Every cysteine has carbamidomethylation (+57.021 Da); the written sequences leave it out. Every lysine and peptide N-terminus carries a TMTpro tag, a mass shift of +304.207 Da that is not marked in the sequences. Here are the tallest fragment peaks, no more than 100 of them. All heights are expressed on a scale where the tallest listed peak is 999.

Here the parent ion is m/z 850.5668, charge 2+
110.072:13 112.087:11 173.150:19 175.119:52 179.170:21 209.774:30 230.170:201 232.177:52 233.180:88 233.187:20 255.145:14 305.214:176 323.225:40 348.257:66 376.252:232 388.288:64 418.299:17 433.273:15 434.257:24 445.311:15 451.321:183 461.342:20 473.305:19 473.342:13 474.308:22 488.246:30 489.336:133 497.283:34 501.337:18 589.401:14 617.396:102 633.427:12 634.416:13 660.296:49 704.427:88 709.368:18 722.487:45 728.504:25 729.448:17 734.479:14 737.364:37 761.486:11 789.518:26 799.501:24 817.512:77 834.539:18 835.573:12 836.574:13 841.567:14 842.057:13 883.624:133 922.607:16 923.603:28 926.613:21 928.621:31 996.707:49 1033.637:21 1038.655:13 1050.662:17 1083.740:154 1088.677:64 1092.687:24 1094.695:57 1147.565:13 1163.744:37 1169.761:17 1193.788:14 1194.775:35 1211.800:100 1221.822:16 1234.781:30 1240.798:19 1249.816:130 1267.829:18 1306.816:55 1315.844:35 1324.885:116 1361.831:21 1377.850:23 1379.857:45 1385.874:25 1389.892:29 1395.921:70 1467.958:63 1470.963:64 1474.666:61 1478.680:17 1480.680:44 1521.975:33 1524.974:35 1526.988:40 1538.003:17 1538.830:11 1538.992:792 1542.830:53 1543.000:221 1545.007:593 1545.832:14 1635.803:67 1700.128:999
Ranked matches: {"AIQSLKK": "firm, 99%"}
Molecular formula: C59[13C]21H141N13[15N]6O19
Precursor error: +0.7 ppm
Matched intensity: 43%
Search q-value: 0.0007
Observed mass: 1699.119 Da
What each peak is: 305.214: tag ion; 348.257: a1; 376.252: b1; 451.321: y1; 461.342: a2; 489.336: b2; 589.401: a3; 617.396: b3; 633.427: internal-SLK; 704.427: b4; 761.486: internal-QSLK; 789.518: a5; 799.501: b5-H2O; 817.512: b5; 841.567: prec-H2O 2+; 842.057: prec-NH3 2+; 883.624: y2; 996.707: y3; 1083.740: y4; 1193.788: y5-H2O; 1194.775: y5-NH3; 1211.800: y5; 1221.822: a6; 1249.816: b6; 1324.885: y6; 1700.128: prec

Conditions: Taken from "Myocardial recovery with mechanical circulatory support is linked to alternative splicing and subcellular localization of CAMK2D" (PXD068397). Origin (species): Homo sapiens. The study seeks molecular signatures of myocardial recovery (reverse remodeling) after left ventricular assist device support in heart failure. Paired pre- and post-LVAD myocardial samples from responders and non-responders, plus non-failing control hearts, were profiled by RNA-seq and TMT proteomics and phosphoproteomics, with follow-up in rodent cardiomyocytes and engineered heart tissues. enzyme=trypsin. The measurements were made on Q Exactive HF-X. Multiply charged fragments may be listed at their singly charged m/z, since the data were charge-deconvoluted.